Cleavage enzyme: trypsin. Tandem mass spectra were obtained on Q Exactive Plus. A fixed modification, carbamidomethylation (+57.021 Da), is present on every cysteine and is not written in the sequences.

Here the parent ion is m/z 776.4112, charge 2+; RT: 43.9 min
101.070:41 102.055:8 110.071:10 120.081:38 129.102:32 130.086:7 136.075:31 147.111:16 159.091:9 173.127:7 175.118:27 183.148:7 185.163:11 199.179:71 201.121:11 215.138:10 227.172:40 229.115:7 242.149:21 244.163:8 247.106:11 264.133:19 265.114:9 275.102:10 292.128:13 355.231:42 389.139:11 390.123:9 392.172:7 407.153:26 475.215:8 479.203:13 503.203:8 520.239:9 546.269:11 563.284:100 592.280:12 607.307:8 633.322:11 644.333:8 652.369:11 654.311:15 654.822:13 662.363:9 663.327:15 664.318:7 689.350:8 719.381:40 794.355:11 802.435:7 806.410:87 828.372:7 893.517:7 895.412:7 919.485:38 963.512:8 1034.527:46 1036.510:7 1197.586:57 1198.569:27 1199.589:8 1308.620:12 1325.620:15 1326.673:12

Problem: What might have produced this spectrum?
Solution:
  LIQYDISGVPFGSR (prob. 99%)

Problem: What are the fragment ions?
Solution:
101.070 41 immonium Q
102.055 8 unassigned
110.071 10 unassigned
120.081 38 immonium F
129.102 32 unassigned
130.086 7 unassigned
136.075 31 immonium Y
147.111 16 unassigned
159.091 9 unassigned
173.127 7 int IS-CO
175.118 27 y1
183.148 7 unassigned
185.163 11 unassigned
199.179 71 a2
201.121 11 int IS
215.138 10 unassigned
227.172 40 b2
229.115 7 int DI
242.149 21 int IQ
244.163 8 unassigned
247.106 11 unassigned
264.133 19 int QY-CO
265.114 9 unassigned
275.102 10 unassigned
292.128 13 int QY
355.231 42 b3
389.139 11 unassigned
390.123 9 unassigned
392.172 7 unassigned
407.153 26 int QYD
475.215 8 unassigned
479.203 13 unassigned
503.203 8 unassigned
520.239 9 int IQYD
546.269 11 y5-NH3
563.284 100 y5
592.280 12 unassigned
607.307 8 unassigned
633.322 11 b5
644.333 8 unassigned
652.369 11 unassigned
654.311 15 y12-H2O++
654.822 13 y12-NH3++
662.363 9 y6
663.327 15 y12++
664.318 7 unassigned
689.350 8 unassigned
719.381 40 y7
794.355 11 unassigned
802.435 7 unassigned
806.410 87 y8
828.372 7 unassigned
893.517 7 unassigned
895.412 7 unassigned
919.485 38 y9
963.512 8 unassigned
1034.527 46 y10
1036.510 7 unassigned
1197.586 57 y11
1198.569 27 unassigned
1199.589 8 unassigned
1308.620 12 y12-NH3
1325.620 15 unassigned
1326.673 12 unassigned

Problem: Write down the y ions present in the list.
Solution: y1, y5, y6, y7, y8, y9, y10, y11 and y12.

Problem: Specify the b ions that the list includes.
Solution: b2, b3 and b5.

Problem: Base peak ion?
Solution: The peak at m/z 563.284 comes from y5, that is, the last 5 residues (PFGSR), charge 1+.

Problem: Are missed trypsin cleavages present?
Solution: No missed cleavages.